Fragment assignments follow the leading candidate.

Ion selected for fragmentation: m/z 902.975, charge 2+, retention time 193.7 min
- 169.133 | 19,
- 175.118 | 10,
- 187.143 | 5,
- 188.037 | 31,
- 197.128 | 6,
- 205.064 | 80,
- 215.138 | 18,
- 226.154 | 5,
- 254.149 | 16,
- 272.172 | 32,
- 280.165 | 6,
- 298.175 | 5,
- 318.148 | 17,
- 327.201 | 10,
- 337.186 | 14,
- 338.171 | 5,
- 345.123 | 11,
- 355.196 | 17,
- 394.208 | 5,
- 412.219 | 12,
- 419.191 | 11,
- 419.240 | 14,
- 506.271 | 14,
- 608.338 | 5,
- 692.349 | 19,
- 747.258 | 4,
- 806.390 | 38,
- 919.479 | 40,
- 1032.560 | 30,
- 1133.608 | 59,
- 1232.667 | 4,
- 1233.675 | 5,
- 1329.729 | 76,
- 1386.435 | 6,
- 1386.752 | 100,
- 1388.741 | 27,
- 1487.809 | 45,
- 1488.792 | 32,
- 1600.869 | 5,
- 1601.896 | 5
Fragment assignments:
* 175.118 = y1
* 272.172 = y2
* 419.240 = y3
* 506.271 = y4
* 692.349 = y5
* 806.390 = y6
* 919.479 = y7
* 1032.560 = y8
* 1133.608 = y9
* 1232.667 = y10
* 1329.729 = y11
* 1386.752 = y12
* 1487.809 = y13
* 1600.869 = y14
* 205.064 = b2
* 318.148 = b3
* 419.191 = b4
* 254.149 = b3-64
* 355.196 = b4-64
* 412.219 = b5-64
* 608.338 = b7-64
* 169.133 = internal-PV-28
* 187.143 = internal-LT-28
* 197.128 = internal-PV
* 215.138 = internal-LT
* 280.165 = internal-PVT-18
* 298.175 = internal-PVT
* 1233.675 = y10 isotope
Peptide call: GM(ox)LTGPVTILNWSFPR
ID confidence: 99%
Formula: C83H129N21O22S | Calculated monoisotopic mass: 1803.9342 Da | Intensity explained: 82% | Bond coverage: 14 of 15 | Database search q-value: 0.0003 | Observed mass: 1803.935 Da

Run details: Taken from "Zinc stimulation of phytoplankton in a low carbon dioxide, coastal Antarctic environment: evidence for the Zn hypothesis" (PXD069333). Biomass on GFF filters; SDS extraction with 95 °C heating, reduction, alkylation, trypsin digestion; 2 µg injected on UltiMate 3000 RSLCnano with online two-dimensional active modulation, Orbitrap Fusion DDA, 240 min; some runs repeated with high AGC target. Proteolysis was carried out with trypsin. The mass spectrometer used for acquisition was Orbitrap Fusion.